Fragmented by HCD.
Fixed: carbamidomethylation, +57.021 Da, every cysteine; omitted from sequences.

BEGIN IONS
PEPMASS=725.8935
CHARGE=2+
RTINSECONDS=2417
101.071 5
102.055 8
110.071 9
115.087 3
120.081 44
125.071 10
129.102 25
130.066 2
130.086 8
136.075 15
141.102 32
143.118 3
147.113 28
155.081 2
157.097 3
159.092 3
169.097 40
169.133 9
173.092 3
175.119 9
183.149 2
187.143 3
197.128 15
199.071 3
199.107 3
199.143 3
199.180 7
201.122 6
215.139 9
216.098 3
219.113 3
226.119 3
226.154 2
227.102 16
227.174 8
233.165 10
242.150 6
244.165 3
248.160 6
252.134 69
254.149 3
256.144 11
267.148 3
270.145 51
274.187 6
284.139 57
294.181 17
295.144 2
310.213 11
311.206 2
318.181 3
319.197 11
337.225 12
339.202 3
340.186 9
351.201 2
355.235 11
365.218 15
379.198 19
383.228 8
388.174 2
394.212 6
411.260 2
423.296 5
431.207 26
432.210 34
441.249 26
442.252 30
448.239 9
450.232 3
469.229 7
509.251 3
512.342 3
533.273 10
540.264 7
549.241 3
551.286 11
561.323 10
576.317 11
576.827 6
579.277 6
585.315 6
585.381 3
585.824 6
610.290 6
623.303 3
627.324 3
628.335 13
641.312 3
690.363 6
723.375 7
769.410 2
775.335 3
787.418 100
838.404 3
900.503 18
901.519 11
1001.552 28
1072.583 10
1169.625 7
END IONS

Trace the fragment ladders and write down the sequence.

Precursor at m/z 725.8935 and 2+, hence neutral mass 1449.772 Da.

y series | from C-terminus | start H2O + H+ (19.018):
y1 147.113: +128.095 = K
y2 248.160: +101.047 = T
y3 319.197: +71.037 = A
y4 448.239: +129.042 = E
y5 561.323: +113.084 = L/I
y6 690.363: +129.040 = E
y7 787.418: +97.055 = P
y8 900.503: +113.085 = L/I
y9 1001.552: +101.049 = T
y10 1072.583: +71.031 = A
y11 1169.625: +97.042 = P
Subtract the last y ion from the whole peptide (MH+): 281.15 = an unassigned stretch

b ions in order from the N-terminus, measured from a proton (1.007):
b? 379.198: +378.191 = an unassigned stretch
b? 450.232: +71.034 = A
b? 551.286: +101.054 = T

Partial sequence: (281.15 Da)PATLPELEATK. Mass does not tell L from I, so L stands for either.

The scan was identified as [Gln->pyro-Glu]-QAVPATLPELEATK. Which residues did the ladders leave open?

281.15 = [Gln->pyro-Glu]-QAV (calculated 281.138)
Total: 1449.772 Da calculated, 1449.772 Da from the precursor.

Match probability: 0.99
Fragment annotation:
787.418: y7
252.134: internal-PAT-H2O
270.145: internal-PAT
1001.552: y9
147.113: y1
431.207: y4-NH3
129.102: y1-H2O
379.198: b4
900.503: y8
576.317: y11-H2O++
319.197: y3
551.286: b6
1072.583: y10
533.273: b6-H2O
561.323: y5
340.186: internal-LPE
448.239: y4
130.086: y1-NH3
102.055: immonium E
383.228: internal-PATL
540.264: internal-PELEA
1169.625: y11
469.229: internal-PELE
248.160: y2
585.315: y11++
690.363: y6
394.212: y7++
101.071: immonium Q
254.149: a3
339.202: internal-AVPA
450.232: b5
641.312: internal-PELEAT
351.201: a4
769.410: y7-H2O
155.081: a2